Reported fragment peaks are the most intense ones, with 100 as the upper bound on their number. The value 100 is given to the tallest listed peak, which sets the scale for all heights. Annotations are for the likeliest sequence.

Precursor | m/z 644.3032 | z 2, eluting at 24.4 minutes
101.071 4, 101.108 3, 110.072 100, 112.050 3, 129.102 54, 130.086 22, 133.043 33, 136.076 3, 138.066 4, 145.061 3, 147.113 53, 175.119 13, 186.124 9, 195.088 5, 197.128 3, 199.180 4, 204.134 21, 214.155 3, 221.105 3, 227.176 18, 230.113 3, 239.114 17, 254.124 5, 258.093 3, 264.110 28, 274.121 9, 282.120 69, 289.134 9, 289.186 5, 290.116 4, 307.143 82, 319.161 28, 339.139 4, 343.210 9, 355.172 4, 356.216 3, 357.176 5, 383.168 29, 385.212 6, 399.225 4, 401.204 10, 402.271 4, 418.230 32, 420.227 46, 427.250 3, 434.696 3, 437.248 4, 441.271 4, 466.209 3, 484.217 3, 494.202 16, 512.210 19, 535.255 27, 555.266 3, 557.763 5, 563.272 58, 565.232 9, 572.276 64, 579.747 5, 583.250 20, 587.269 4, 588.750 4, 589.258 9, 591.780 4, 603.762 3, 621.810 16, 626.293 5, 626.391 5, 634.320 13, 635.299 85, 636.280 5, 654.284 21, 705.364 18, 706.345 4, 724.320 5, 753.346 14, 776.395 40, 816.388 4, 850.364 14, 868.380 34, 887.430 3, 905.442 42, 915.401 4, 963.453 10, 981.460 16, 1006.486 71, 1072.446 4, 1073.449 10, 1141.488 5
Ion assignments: Imm-K at 101.108; Imm-H at 110.072; y1-H2O at 129.102; y1-NH3 at 130.086; Imm-C(cam) at 133.043; b2 at 145.061; y1 at 147.113; int. GH at 195.088; int. HT-H2O at 221.105; int. HT at 239.114; a3 at 254.124; b3-H2O at 264.110; int. LC(cam) at 274.121; b3 at 282.120; y2-H2O at 289.134; y2-NH3 at 290.116; y2 at 307.143; a4 at 355.172; int. AAVD at 357.176; b4 at 383.168; int. AVDL at 399.225; y3 at 420.227; b9++ at 434.696; a5 at 484.217; b5-H2O at 494.202; b5 at 512.210; y4 at 535.255; y10-H2O++ at 563.272; b6-H2O at 565.232; y10++ at 572.276; b6 at 583.250; y11-H2O++ at 591.780; a7 at 626.293; y5 at 634.320; parent-H2O++ at 635.299; b7-H2O at 636.280; b7 at 654.284; y6 at 705.364; b8 at 753.346; y7 at 776.395; b9-H2O at 850.364; b9 at 868.380; y8-H2O at 887.430; y8 at 905.442; b10-H2O at 963.453; b10 at 981.460; y9 at 1006.486; b11 at 1141.488
Proposed sequence: SGHTEAAVDLC(cam)K - 0.99
Mods: carbamidomethylation on C11 | Theoretical neutral mass: 1286.5925 Da | Error: -0.5 ppm | Cleavages seen: 10 of 11 | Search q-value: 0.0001 | From protein: 3,4-dihydroxy-2-butanone 4-phosphate synthase (ribB, A0A3G8M456) | Residues: 140-151 | Residues whose order the peaks leave open: S1-G2

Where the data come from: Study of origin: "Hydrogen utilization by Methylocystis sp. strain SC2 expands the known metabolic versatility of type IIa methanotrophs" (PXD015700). The sample material stems from Methylocystis hydrogenophila. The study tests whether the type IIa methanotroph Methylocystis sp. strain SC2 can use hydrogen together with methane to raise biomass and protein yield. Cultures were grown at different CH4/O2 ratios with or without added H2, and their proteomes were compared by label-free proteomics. Recorded for this sample: strain: SC2; material: cells. Digestion was done with trypsin. Tandem mass spectra were obtained on Q Exactive.